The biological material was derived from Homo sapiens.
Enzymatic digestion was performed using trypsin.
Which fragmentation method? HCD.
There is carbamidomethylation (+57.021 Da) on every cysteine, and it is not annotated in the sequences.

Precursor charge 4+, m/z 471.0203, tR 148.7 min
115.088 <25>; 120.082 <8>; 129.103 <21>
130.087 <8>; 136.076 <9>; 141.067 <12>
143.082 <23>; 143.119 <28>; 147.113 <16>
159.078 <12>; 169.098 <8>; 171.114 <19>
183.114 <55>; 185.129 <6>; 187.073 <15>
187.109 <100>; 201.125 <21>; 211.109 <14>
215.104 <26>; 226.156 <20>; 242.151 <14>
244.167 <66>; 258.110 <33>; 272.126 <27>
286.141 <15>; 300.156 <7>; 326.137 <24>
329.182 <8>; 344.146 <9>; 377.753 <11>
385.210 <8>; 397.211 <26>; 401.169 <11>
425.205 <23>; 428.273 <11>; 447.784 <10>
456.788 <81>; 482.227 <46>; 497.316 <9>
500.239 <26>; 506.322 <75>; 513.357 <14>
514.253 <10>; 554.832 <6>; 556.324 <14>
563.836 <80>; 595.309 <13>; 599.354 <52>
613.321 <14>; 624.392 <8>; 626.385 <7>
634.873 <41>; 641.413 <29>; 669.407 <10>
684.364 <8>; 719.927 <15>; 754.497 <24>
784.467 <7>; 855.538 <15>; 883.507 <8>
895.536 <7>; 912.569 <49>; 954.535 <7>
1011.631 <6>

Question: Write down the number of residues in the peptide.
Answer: The peptide is 18 residues long.

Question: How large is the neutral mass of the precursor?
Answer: 1880.052 Da, the result of (m/z minus 1.00728) times 4.

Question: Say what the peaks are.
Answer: 147.113 [y1] | 244.167 [y2] | 513.357 [y4] | 641.413 [y5] | 754.497 [y6] | 377.753 [y6²⁺] | 855.538 [y7] | 428.273 [y7²⁺] | 912.569 [y8] | 456.788 [y8²⁺] | 1011.631 [y9] | 506.322 [y9²⁺] | 563.836 [y10²⁺] | 599.354 [y11²⁺] | 634.873 [y12²⁺] | 719.927 [y14²⁺] | 344.146 [b3] | 500.239 [b5] | 613.321 [b6] | 684.364 [b7] | 129.103 [y1-H2O] | 130.087 [y1-NH3] | 226.156 [y2-H2O] | 624.392 [y5-NH3] | 895.536 [y8-NH3] | 447.784 [y8-H2O²⁺] | 497.316 [y9-H2O²⁺] | 554.832 [y10-H2O²⁺] | 211.109 [b2-H2O] | 326.137 [b3-H2O] | 425.205 [b4-H2O] | 482.227 [b5-H2O] | 595.309 [b6-H2O] | 201.125 [a2] | 115.088 [internal AA-CO] | 141.067 [internal GT-H2O] | 143.082 [internal AA] | 143.119 [internal GL-CO] | 159.078 [internal GT] | 171.114 [internal GL] | 185.129 [internal LA] | 187.073 [internal AD] | 187.109 [internal VD-CO] | 215.104 [internal VD] | 242.151 [internal LQ] | 258.110 [internal AAD] | 272.126 [internal DVG] | 286.141 [internal ADV] | 385.210 [internal DVGL]

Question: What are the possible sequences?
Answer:
1. EVDVGLAADVGTLQRLPK (confidence 99%)

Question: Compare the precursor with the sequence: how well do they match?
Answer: Referenced to the computed m/z of 471.0165, the error is +8.2 ppm.

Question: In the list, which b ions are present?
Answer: b3, b5, b6 and b7.

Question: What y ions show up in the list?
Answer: y1, y2, y4, y5, y6, y7, y8, y9, y10, y11, y12 and y14.

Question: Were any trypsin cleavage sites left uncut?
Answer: Yes: after R15 (1 in all).